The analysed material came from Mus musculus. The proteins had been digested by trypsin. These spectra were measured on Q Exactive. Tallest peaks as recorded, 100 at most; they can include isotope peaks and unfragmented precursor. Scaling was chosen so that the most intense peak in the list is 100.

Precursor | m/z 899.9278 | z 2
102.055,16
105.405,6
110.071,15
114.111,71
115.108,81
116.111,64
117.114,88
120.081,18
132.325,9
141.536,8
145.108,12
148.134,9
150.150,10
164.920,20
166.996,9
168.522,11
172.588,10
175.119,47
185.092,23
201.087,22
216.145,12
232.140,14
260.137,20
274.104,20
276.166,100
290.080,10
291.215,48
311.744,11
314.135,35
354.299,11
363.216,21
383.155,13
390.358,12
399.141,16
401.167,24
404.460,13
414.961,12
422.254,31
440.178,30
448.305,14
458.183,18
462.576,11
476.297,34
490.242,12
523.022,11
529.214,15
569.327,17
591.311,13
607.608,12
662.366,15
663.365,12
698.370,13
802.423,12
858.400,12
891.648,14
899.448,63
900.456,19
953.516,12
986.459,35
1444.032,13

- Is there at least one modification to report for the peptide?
  Yes. On the peptide: acetylation on the N-terminus, carbamidomethylation on C11 and an iTRAQ 4-plex tag on K15.

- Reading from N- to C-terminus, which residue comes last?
  Lysine, K.

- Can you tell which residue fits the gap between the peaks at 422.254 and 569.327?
  It works out to 147.073, which fits phenylalanine (F) (residue mass 147.068).

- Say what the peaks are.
  imm E (102.055) | reporter (114.111) | reporter (115.108) | reporter (116.111) | reporter (117.114) | imm F (120.081) | whole tag (145.108) | b2 (185.092) | internal ESG (274.104) | y1 (291.215) | b3 (314.135) | b4-H2O (383.155) | b4 (401.167) | y2 (422.254) | b5-H2O (440.178) | b5 (458.183) | y3 (569.327) | y4 (698.370) | y5 (858.400) | y7 (986.459)

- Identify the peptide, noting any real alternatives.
  (ac)-AAESGELIGAC(cam)EFMK(itraq4) (prob. 99%)

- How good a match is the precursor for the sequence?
  The theoretical m/z is 899.9272, which gives an error of +0.6 ppm.

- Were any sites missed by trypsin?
  It has none.